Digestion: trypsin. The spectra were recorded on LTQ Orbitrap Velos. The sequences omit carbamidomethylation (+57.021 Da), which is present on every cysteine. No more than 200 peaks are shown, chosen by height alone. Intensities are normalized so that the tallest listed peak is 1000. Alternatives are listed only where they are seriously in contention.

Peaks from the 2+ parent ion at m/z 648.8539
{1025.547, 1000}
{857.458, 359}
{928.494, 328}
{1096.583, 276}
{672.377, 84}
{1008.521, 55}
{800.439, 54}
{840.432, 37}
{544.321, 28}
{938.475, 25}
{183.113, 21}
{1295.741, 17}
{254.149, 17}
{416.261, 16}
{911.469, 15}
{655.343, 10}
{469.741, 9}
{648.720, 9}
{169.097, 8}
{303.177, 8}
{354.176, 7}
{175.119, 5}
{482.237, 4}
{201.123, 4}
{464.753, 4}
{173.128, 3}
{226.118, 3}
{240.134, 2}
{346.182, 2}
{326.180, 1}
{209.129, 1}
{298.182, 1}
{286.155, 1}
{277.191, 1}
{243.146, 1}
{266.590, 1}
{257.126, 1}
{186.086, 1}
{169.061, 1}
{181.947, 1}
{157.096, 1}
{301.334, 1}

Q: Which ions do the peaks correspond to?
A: y1+ at 175.119, y2+ at 303.177, y3+ at 416.261, y4+ at 544.321, y5+ at 672.377, y6+ at 800.439, y7+ at 857.458, y8+ at 928.494, y8++ at 464.753, y9+ at 1025.547, y10+ at 1096.583, b2+ at 201.123, y7-NH3+ at 840.432, y8-NH3+ at 911.469, y9-NH3+ at 1008.521, b2-H2O+ at 183.113, b3-H2O+ at 254.149, a2+ at 173.128, int. AP at 169.097, int. GQ at 186.086, int. PAG at 226.118, int. APA at 240.134, int. QQ at 257.126, int. PAGQ at 354.176, int. PAGQQ at 482.237

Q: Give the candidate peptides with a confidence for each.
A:
- VTAPAGQQQLQR: firm

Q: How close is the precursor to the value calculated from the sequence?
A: From the calculated m/z, 648.8546, an error of -1.0 ppm follows.

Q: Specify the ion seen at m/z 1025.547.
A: The peak at m/z 1025.547 is assigned to y9+, which represents the last 9 residues (PAGQQQLQR), charge 1+.

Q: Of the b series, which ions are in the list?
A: b2.

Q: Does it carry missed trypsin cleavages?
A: No, none.